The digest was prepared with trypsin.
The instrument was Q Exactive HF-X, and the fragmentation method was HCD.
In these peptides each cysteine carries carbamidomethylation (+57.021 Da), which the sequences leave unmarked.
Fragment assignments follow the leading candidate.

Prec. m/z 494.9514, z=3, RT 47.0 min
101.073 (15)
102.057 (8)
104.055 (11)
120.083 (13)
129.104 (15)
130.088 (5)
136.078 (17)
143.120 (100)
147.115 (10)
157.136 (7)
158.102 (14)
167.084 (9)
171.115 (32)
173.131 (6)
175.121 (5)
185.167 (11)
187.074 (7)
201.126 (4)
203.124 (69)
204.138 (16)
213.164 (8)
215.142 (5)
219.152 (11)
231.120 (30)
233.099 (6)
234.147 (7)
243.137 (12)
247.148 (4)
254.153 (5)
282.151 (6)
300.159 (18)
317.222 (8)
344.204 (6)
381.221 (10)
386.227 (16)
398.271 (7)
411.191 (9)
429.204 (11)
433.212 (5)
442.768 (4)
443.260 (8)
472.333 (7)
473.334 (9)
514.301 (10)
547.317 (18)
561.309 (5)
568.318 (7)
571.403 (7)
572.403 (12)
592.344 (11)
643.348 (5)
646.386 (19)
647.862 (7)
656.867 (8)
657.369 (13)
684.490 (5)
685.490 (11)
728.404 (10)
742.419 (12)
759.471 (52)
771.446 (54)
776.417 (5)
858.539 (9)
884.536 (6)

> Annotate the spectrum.
102.057 -> immonium E, 129.104 -> y1-H2O, 130.088 -> y1-NH3, 143.120 -> a2, 147.115 -> y1, 171.115 -> b2, 204.138 -> y2, 282.151 -> b3-H2O, 300.159 -> b3, 386.227 -> y7++, 429.204 -> int EGLE, 433.212 -> y4, 442.768 -> y8++, 561.309 -> y5, 568.318 -> int PLKND, 592.344 -> y11++, 647.862 -> y12-H2O++, 656.867 -> y12++, 657.369 -> y6-NH3, 771.446 -> y7, 884.536 -> y8

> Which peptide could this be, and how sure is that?
1. GIEGLEIPLKNDGK (confidence 99%)

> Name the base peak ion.
You are looking at a2 at m/z 143.120, which corresponds to the first 2 residues (GI), charge 1+, minus CO.

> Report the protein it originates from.
ATP-dependent helicase/deoxyribonuclease subunit B (addB, A0AAW8RCI4, Carnobacterium divergens), residues 961 to 974.

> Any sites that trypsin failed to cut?
The number of missed sites is 1: after K10.